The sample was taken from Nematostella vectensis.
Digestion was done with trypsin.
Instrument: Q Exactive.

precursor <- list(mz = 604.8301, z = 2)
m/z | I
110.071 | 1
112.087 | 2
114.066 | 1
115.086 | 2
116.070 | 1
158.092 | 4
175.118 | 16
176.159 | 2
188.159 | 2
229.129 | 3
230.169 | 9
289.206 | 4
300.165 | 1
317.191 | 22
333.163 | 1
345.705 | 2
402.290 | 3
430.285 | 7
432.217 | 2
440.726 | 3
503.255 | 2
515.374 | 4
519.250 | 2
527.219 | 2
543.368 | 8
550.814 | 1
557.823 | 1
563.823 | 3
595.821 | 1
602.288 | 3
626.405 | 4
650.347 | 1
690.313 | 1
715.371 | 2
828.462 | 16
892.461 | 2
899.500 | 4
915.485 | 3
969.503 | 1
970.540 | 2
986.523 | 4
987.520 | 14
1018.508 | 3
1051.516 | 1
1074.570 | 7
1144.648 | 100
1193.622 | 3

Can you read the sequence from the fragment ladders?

At charge 2+, a precursor m/z of 604.8301 gives a neutral mass of 1207.646 Da.

Stepping through the y ions from the C-terminus, beginning from water plus a proton (19.018):
y1 175.118: +156.100 = R
y3 317.191: +142.073 = a mass that would fit A + A
y4 432.217: +115.026 = D
y5 519.250: +87.033 = S
Intact peptide (MH+) less the final y ion: 689.40 = an unassigned stretch

Reading the b ions from the N-terminus, with a proton (1.007) as the start:
b2 430.285: +429.278 = possibly L/I + S, or T + V, after taking off the terminal +229.16
b3 543.368: +113.083 = L/I
b ion 892.461: +349.093 = an unassigned stretch
Gap between the last b ion and the whole peptide (MH+, less water): 298.18 = an unassigned stretch

Given the precursor mass, the b ion at 543.368 and the y ion at 519.250 break bonds that are 147.04 apart: M(+15.99)

Sequence with mass gaps: [gap 429.278]LM[+15.9949]SD[gap 142.073]R. L = Leu or Ile.

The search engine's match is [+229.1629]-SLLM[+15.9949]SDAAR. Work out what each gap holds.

The gap of 429.278 is [+229.1629]-SL, calculated 429.279.
The gap of 142.073 is AA, calculated 142.074.
Whole peptide: calculated 1207.643 Da, measured 1207.646.

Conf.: 0.99
Marked peaks:
112.087 imm(R-NH3)
158.092 y1-NH3
175.118 y1
229.129 y2-NH3
230.169 cleaved tag
289.206 a1
300.165 y3-NH3
317.191 y3
402.290 a2
430.285 b2
432.217 y4
515.374 a3
519.250 y5
543.368 b3
595.821 parent-H2O 2+
602.288 y6-CH4SO
626.405 b4-CH4SO
715.371 y7-CH4SO
828.462 b6-CH4SO
892.461 b6
899.500 b7-CH4SO
970.540 b8-CH4SO